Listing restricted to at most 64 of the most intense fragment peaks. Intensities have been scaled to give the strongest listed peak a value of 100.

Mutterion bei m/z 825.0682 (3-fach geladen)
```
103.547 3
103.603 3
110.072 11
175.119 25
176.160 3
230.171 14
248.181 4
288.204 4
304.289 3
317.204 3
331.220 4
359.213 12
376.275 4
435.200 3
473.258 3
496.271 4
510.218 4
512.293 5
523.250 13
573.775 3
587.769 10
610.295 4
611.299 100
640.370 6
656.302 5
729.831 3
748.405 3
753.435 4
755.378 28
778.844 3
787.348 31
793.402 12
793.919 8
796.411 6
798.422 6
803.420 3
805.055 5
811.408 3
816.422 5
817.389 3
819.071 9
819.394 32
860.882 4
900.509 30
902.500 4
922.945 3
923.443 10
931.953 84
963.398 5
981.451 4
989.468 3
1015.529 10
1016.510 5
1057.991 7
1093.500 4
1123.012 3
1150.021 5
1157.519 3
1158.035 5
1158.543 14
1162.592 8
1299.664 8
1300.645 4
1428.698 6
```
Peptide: [+229.1629]-EHDYRDEHFDFIQSHIR 0.99
Elemental formula: C107[13C]4H158N31[15N]O33
Theoretical neutral mass: 2472.1774 Da
Mass error: +2.2 ppm
Intensity explained: 73%
Observed mass: 2472.183 Da
Fragment matches:
```
103.547 3 unassigned
103.603 3 unassigned
110.072 11 immonium H
175.119 25 y1
176.160 3 unassigned
230.171 14 intact tag
248.181 4 unassigned
288.204 4 y2
304.289 3 unassigned
317.204 3 unassigned
331.220 4 a1
359.213 12 b1
376.275 4 unassigned
435.200 3 int DYR
473.258 3 unassigned
496.271 4 b2
510.218 4 unassigned
512.293 5 y4
523.250 13 b6(2+)
573.775 3 unassigned
587.769 10 b7(2+)
610.295 4 unassigned
611.299 100 b3
640.370 6 unassigned
656.302 5 b8(2+)
729.831 3 b9(2+)
748.405 3 unassigned
753.435 4 y6
755.378 28 unassigned
778.844 3 b10-NH3(2+)
787.348 31 b10(2+)
793.402 12 unassigned
793.919 8 unassigned
796.411 6 unassigned
798.422 6 unassigned
803.420 3 unassigned
805.055 5 unassigned
811.408 3 unassigned
816.422 5 unassigned
817.389 3 unassigned
819.071 9 parent-H2O(3+)
819.394 32 parent-NH3(3+)
860.882 4 b11(2+)
900.509 30 y7
902.500 4 unassigned
922.945 3 y14-H2O(2+)
923.443 10 y14-NH3(2+)
931.953 84 y14(2+)
963.398 5 unassigned
981.451 4 b13(2+)
989.468 3 y15(2+)
1015.529 10 y8
1016.510 5 unassigned
1057.991 7 y16(2+)
1093.500 4 b15(2+)
1123.012 3 unassigned
1150.021 5 unassigned
1157.519 3 b7-NH3
1158.035 5 unassigned
1158.543 14 unassigned
1162.592 8 y9
1299.664 8 y10
1300.645 4 unassigned
1428.698 6 y11
```

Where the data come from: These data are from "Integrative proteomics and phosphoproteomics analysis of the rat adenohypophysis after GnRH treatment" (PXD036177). The sample was sourced from Rattus norvegicus. Sample conditions: material: adenohypophysis; multiplexed conditions: negative control and GnRH (gonadorelin) treated. The proteins had been digested by trypsin. The spectra come from Q Exactive HF, and fragmentation was by HCD.